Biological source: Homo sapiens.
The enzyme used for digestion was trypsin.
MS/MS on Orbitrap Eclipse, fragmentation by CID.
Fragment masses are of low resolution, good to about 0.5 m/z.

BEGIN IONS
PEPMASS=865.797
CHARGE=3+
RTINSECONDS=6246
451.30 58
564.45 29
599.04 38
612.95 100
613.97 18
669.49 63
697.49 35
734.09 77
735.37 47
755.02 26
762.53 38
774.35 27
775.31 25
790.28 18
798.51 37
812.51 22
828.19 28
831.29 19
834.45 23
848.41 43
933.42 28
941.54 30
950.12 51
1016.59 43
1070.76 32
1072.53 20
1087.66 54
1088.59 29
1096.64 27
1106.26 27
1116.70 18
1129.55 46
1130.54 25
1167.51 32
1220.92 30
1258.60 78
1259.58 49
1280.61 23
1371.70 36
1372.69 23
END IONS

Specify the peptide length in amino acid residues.
The peptide has 20 residues.

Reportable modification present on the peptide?
Yep: a TMTpro tag on the N-terminus.

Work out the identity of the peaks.
697.49 → y6
812.51 → y7 +D
941.54 → y8 +E
1072.53 → y9 +M
1129.55 → y10 +G
1258.60 → y11 +E
1371.70 → y12 +I
755.02 → y13 2+ +H
790.28 → y14 2+ +A
1096.64 → y19 2+
774.35 → b4
1016.59 → b6 +IE
1087.66 → b7 +A
612.95 → b8 2+ +H
669.49 → b9 2+ +I
734.09 → b10 2+ +E
762.53 → b11 2+ +G
828.19 → b12 2+ +M
950.12 → b14 2+ +ED
1070.76 → b16 2+ +LQ
1106.26 → b17 2+ +A
1088.59 → b7 isotope
1130.54 → y10 isotope
1259.58 → y11 isotope
1372.69 → y12 isotope

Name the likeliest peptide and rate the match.
(tmtpro)-VLQEIEAHIEGMEDLQAPLR 0.99

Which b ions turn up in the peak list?
b4, b6, b7, b8, b9, b10, b11, b12, b14, b16 and b17.

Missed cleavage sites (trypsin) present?
No, none.